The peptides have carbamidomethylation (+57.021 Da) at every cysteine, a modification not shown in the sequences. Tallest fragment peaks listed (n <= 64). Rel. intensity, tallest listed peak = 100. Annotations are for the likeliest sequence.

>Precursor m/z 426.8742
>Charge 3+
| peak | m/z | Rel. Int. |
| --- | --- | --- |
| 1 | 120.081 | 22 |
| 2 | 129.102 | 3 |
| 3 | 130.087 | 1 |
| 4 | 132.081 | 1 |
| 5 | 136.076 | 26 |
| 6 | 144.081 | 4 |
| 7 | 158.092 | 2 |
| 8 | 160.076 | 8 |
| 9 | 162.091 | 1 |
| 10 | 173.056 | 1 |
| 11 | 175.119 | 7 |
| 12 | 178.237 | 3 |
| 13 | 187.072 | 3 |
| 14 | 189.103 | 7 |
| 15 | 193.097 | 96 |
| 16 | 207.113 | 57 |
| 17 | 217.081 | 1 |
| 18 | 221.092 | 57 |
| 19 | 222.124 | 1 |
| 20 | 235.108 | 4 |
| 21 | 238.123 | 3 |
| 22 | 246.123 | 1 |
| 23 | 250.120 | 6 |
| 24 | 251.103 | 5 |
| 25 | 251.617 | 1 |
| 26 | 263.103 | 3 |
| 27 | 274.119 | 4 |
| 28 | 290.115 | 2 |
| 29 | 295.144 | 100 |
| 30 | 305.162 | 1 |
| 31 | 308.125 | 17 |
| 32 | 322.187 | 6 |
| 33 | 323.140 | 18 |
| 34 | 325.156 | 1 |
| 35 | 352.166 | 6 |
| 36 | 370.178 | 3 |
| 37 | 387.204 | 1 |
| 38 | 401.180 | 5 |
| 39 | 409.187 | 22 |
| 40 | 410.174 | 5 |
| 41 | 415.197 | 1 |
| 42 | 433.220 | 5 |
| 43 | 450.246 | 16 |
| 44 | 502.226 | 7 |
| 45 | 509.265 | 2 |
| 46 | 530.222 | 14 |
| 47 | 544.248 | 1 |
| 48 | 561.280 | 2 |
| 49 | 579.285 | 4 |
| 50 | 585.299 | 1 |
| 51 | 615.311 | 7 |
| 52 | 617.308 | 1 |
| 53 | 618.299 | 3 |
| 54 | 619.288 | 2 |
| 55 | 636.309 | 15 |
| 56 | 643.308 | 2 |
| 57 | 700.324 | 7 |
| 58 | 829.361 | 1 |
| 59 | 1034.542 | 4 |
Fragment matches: 175.119 [y1], 322.187 [y2], 450.246 [y3], 579.285 [y4], 636.309 [y5], 1034.542 [y8], 401.180 [b3], 530.222 [b4], 643.308 [b5], 700.324 [b6], 829.361 [b7], 158.092 [y1-17], 305.162 [y2-17], 433.220 [y3-17], 561.280 [y4-18], 618.299 [y5-18], 619.288 [y5-17], 509.265 [y8-17^2], 544.248 [b9-17^2], 217.081 [a2], 502.226 [a4], 615.311 [a5], 415.197 [internal ERE], 120.081 [Imm-F]
Peptide: DERELGEQFR [almost certain, 99%]
Chemical formula: C53H83N17O20; Calculated mass: 1277.6000 Da; Matched intensity: 23%; Backbone bonds with an ion: 8 of 9; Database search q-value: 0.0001; Precursor neutral mass: 1277.601 Da; Order taken from the database: D1-E2

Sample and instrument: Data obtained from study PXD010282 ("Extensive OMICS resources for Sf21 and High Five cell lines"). Organisms in this study: Spodoptera frugiperda and Trichoplusia ni. Cleaved with trypsin. Fragments with a clear isotope pattern were recalculated as singly charged ions.